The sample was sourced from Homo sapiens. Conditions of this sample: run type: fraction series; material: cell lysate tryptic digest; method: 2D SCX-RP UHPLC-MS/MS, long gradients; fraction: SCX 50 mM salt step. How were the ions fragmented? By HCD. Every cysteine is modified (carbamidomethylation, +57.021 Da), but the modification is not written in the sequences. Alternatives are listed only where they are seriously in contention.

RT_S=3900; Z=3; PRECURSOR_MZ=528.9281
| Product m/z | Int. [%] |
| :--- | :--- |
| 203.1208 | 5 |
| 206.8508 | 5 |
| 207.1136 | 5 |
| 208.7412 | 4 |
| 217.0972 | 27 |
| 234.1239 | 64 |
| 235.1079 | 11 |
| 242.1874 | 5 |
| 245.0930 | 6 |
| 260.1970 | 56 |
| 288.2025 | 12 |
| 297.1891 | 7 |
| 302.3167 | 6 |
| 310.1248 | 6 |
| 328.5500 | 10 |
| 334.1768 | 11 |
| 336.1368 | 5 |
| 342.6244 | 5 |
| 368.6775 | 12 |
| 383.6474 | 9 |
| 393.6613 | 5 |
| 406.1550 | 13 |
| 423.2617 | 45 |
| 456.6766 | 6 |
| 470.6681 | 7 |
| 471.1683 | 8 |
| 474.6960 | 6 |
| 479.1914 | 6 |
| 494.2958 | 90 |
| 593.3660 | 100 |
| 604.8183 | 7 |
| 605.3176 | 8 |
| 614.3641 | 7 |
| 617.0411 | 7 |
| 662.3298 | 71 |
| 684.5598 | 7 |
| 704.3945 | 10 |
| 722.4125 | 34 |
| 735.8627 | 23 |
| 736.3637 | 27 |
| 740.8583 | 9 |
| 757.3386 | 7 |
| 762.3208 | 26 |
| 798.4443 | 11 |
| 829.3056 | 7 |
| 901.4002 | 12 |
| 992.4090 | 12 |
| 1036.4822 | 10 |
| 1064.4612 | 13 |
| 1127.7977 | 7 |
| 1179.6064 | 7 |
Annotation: 260.1970 [y2]; 423.2617 [y3]; 494.2958 [y4]; 593.3660 [y5]; 297.1891 [y5(2+)]; 722.4125 [y6]; 604.8183 [y10(2+)]; 662.3298 [y11(2+)]; 735.8627 [y12(2+)]; 762.3208 [b6]; 992.4090 [b8]; 242.1874 [y2-H2O]; 704.3945 [y6-H2O]; 245.0930 [b2-NH3]; 234.1239 [a2]; 207.1136 [int(AY-CO)]; 235.1079 [int(AY)]; 334.1768 [int(VAY)]; 605.3176 [y10(2+) 13C]; 736.3637 [y12(2+) 13C]
Peptide matches:
1) NFDRDNTEVAYLK, high
Mods: none; Elemental formula: C69H105N19O24; Calculated mass: 1583.7580 Da; Precursor error: +2.8 ppm; Matched intensity: 70%; Bond coverage: 9 of 12; Protein match: Insulin-degrading enzyme (IDE, P14735)